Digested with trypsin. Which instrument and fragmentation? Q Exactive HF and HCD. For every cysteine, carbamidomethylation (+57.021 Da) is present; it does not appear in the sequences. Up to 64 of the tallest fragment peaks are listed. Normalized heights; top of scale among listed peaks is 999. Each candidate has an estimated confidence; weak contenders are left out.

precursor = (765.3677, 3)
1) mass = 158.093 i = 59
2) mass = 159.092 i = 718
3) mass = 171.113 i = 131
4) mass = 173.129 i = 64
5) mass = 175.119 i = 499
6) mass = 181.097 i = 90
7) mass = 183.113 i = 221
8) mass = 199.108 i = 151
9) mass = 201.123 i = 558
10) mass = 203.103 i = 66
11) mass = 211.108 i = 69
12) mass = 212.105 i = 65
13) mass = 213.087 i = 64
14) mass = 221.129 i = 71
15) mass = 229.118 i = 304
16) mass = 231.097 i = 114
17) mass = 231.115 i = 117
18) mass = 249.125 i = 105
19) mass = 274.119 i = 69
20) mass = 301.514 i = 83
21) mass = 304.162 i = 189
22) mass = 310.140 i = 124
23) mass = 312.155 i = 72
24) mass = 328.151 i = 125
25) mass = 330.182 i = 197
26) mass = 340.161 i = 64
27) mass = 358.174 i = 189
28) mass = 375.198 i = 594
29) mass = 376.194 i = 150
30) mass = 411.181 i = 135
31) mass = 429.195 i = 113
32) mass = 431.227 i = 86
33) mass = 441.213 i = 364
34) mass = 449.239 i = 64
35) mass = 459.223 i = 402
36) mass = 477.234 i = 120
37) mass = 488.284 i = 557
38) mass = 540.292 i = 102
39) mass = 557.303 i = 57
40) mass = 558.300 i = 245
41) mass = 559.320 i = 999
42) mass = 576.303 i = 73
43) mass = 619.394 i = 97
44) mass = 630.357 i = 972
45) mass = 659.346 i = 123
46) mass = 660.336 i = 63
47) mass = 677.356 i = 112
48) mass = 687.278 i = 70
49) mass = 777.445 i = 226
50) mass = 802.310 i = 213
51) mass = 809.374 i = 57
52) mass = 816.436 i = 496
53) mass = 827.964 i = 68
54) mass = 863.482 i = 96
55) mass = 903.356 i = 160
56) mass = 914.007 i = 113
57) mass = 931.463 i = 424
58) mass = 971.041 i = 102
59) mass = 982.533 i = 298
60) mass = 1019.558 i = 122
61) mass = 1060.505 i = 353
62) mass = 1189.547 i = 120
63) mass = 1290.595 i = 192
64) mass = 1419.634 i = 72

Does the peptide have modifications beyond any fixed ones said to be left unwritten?
No modifications to list.

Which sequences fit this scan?
EVFTVTPTETEEDWAAIAER
Probability correct: 99%
Lower-ranked matches: none found

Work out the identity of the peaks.
y1-NH3 at 158.09 | imm(W) at 159.09 | TP-CO internal at 171.11 | y1 at 175.12 | TP-H2O internal at 181.10 | TP internal at 199.11 | a2 at 201.12 | TE-CO internal at 203.10 | b2-H2O at 211.11 | TE-H2O internal at 213.09 | FT-CO internal at 221.13 | b2 at 229.12 | TE internal at 231.10 | FT-H2O internal at 231.12 | FT internal at 249.13 | y2 at 304.16 | PTE-H2O internal at 310.14 | PTE internal at 328.15 | b3-H2O at 358.17 | y3 at 375.20 | TPTE internal at 429.20 | a4 at 449.24 | b4-H2O at 459.22 | b4 at 477.23 | y4 at 488.28 | y5 at 559.32 | b5 at 576.30 | y6 at 630.36 | b6-H2O at 659.35 | b6 at 677.36 | y14(2+) at 809.37 | y7 at 816.44 | y8 at 931.46 | y9 at 1060.51 | y10 at 1189.55 | y11 at 1290.60 | y12 at 1419.63

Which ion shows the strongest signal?
The ion at m/z 559.320 is y5, corresponding to the last 5 residues (AIAER), charge 1+.

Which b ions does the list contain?
b2, b4, b5 and b6.

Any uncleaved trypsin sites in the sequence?
None.

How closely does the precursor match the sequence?
Error in ppm: +2.7 (calculated m/z 765.3656).